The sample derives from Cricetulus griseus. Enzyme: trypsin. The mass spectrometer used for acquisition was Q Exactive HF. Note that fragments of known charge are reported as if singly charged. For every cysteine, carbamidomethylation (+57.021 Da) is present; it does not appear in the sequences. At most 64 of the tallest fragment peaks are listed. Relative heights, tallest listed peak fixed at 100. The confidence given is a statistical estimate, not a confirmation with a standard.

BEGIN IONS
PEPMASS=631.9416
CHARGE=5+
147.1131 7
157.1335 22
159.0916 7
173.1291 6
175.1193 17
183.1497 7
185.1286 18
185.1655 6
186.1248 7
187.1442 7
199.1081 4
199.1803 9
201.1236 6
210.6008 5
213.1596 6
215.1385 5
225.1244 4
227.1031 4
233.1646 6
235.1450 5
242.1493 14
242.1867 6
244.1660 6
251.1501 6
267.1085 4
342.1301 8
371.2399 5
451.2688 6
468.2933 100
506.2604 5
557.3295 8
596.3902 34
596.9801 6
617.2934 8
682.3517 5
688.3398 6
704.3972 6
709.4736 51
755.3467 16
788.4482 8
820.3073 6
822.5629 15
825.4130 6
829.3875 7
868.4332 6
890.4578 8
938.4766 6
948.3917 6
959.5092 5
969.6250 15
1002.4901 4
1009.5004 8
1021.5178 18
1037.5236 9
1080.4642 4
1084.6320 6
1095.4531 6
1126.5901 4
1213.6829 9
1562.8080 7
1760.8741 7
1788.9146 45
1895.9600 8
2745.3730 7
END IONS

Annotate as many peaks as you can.
175.1193	y1 +R
371.2399	y3 +PV
186.1248	y3++
468.2933	y4 +P
596.3902	y5 +K
709.4736	y6 +I
822.5629	y7 +I
969.6250	y8 +F
1084.6320	y9 +D
1213.6829	y10 +E
1562.8080	y13 +DAY
1788.9146	y15 +PE
596.9801	y15+++
2745.3730	y23
185.1286	b2 +IA
890.4578	b16++
451.2688	y4-NH3
157.1335	a2
173.1291	internal-TV-CO
199.1081	internal-PE-CO
201.1236	internal-TV
227.1031	internal-PE
242.1867	internal-IK
251.1501	internal-LH
267.1085	internal-HE
342.1301	internal-PED

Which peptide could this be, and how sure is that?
{"IAILHENFTTVKPEDAYEDFIIKPPVR": "99%"}

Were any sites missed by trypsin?
None present.

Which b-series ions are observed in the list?
b2 and b16.